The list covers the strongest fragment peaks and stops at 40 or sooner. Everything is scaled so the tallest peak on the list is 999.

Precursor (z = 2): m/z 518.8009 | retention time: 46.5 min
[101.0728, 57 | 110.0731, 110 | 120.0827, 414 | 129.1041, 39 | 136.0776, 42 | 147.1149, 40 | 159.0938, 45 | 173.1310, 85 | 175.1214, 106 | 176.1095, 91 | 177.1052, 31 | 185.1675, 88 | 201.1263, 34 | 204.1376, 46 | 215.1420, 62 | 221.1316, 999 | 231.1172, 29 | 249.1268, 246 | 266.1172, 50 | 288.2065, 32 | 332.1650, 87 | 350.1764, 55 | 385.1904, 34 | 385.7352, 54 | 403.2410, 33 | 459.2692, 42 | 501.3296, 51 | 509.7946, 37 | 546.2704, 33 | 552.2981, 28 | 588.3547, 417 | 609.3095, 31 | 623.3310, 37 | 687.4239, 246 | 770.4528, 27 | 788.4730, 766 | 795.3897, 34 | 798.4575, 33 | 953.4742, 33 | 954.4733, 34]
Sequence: TFTVSNVIR, 0.99
Chemical formula: C46H77N13O14
Calculated mass: 1035.5713 Da
Intensity explained: 77%
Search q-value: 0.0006
Neutral mass: 1035.587 Da
Stretches of unproven order: T1-F2, S5-V7
Fragment annotation: 120.0827 is imm F; 173.1310 is TV-CO internal; 175.1214 is y1; 201.1263 is TV internal; 221.1316 is a2; 231.1172 is b2-H2O; 249.1268 is b2; 288.2065 is y2; 332.1650 is b3-H2O; 350.1764 is b3; 385.7352 is y7-H2O^2; 459.2692 is y8-H2O^2; 509.7946 is p-H2O^2; 588.3547 is y5; 687.4239 is y6; 788.4730 is y7

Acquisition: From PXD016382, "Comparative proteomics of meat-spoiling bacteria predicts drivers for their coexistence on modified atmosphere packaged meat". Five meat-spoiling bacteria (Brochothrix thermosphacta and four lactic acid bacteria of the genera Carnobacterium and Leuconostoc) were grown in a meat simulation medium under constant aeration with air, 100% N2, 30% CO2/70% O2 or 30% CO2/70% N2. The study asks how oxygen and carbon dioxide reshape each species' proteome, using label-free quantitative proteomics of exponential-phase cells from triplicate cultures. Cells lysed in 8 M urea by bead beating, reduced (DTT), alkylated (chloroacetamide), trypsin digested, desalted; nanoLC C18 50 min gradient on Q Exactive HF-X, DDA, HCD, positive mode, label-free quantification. Sample details: material: bacterial cells; medium: meat simulation medium; time: exponential growth phase. The digesting enzyme was trypsin. Measured on Q Exactive HF-X (HCD).